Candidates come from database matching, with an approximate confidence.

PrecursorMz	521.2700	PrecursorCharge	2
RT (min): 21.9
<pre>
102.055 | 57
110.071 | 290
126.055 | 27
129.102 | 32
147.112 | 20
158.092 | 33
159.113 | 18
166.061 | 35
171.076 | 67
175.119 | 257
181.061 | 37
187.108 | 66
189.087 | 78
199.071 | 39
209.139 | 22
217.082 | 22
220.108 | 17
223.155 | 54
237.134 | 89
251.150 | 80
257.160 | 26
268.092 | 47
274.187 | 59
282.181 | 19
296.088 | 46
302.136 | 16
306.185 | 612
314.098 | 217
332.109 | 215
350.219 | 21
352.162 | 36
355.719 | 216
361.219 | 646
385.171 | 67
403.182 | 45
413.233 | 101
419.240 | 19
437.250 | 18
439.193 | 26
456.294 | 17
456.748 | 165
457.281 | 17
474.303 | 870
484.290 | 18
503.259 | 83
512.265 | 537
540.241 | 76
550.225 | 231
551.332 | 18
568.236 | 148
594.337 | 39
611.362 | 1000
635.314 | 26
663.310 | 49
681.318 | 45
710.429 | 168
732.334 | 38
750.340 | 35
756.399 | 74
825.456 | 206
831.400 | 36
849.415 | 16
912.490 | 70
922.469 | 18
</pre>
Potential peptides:
1. ESDVHISVR, very high
Error: +0.4 ppm; Cleavages seen: 8 of 8; Protein: Two component regulator three Y domain protein (Fjoh_0602, A5FMD2); Position in protein: 1098-1106; Species: Flavobacterium johnsoniae; Neutral mass: 1040.525 Da; Residues the ladder does not order: none
Ion assignments:
y1 175.12
y2 274.19
y3 361.22
y4 474.30
y5 611.36
y5^2 306.19
y6 710.43
y6^2 355.72
y7 825.46
y7^2 413.23
y8 912.49
y8^2 456.75
b2 217.08
b3 332.11
b5 568.24
b6 681.32
y1-NH3 158.09
y2-NH3 257.16
y4-H2O 456.29
y4-NH3 457.28
y5-NH3 594.34
b2-H2O 199.07
b3-H2O 314.10
b5-H2O 550.23
b6-H2O 663.31
b7-H2O 750.34
b8-H2O 849.42
a1 102.06
a2 189.09
a5 540.24
precursor-H2O^2 512.27
int SV-CO 159.11
int SV 187.11
int VH-CO 209.14
int HI-CO 223.16
int VH 237.13
int HI 251.15
int SDV 302.14
int VHI 350.22
int DVH 352.16
int VHIS 437.25
int SDVH 439.19
imm. H 110.07

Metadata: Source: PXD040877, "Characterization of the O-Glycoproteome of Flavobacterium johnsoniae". Source species: Flavobacterium johnsoniae UW101. Experimental condition: strain: UW101; extract: SDS-PAGE gel bands, trypsin digest. Digestion protease: trypsin. Spectrometer: Orbitrap Fusion Lumos.